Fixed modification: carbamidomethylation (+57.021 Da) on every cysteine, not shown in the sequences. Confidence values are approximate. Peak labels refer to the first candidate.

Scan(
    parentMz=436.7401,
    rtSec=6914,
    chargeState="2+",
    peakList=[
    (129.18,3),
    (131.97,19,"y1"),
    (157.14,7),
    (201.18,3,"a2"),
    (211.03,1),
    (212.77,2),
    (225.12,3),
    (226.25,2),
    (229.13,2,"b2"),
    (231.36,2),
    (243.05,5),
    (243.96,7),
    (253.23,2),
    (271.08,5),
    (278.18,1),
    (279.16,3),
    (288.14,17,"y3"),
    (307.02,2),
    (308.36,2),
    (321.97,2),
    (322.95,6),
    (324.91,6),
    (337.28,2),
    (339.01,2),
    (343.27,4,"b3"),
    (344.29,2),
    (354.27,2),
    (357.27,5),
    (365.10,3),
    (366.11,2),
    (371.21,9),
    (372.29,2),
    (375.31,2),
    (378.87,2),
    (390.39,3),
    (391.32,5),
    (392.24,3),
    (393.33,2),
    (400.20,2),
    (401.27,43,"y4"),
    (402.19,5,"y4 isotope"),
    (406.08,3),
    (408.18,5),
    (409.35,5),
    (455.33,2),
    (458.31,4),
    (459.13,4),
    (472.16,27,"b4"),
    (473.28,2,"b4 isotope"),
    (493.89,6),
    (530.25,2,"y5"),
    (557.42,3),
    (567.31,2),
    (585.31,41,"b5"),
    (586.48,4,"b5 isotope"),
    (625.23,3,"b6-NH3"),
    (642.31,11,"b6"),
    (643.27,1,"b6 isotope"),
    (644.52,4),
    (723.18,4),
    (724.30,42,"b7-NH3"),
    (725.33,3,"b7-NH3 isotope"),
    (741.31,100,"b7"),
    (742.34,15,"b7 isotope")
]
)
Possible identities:
#1 DLNEIGVL | highly likely
Molecular formula: C38H65N9O14
Precursor error: +0.6 ppm
Matched intensity: 70%
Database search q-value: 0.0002
Protein: Heat shock protein 60, mitochondrial (hsp60, Q09864)
Taxon: Schizosaccharomyces pombe
Observed mass: 871.466 Da

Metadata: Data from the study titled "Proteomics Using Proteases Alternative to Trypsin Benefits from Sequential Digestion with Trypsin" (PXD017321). The sample was sourced from Schizosaccharomyces pombe OY26. Recorded for this sample: strain: oy26; material: whole cell lysate; extract: in-gel digest with AspN. The proteins underwent Asp-N digestion. Acquisition: CID on LTQ Orbitrap Elite. The fragment scans are low resolution (about ±0.5 m/z).